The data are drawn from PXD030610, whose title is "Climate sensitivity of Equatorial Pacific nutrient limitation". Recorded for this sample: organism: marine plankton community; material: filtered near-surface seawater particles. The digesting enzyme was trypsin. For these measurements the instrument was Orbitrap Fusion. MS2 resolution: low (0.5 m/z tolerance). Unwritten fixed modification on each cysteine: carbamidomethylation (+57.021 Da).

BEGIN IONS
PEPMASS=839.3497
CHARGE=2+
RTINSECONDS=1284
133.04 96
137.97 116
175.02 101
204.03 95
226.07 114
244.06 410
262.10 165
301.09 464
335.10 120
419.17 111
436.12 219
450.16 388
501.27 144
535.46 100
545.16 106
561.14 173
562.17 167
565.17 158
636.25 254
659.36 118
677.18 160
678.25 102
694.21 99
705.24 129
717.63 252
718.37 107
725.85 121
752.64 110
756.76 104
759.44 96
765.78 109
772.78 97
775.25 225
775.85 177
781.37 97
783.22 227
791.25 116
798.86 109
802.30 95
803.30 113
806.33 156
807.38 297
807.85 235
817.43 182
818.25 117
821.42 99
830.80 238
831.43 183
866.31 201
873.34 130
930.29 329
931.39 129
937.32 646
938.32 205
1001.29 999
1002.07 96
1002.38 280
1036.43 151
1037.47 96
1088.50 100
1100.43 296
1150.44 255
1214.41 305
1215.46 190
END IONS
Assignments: 175.02: y1 | 262.10: y2 | 450.16: y4 | 565.17: y5 | 636.25: y6 | 783.22: y7 | 1001.29: y9 | 501.27: y9++ | 1100.43: y10 | 1214.41: y11 | 244.06: b2 | 301.09: b3 | 677.18: b6 | 226.07: b2-H2O | 561.14: b5-NH3 | 436.12: a4 | 1215.46: y11 iso1
Likeliest peptide: DQGYNVSMM(+15.99)ADSTSR
Confidence: 0.80
Not ruled out: DQGYNVSM(+15.99)MADSTSR (confidence 0.15)
Positional isomers that this scan does not fully resolve.
Precursor neutral mass: 1676.685 Da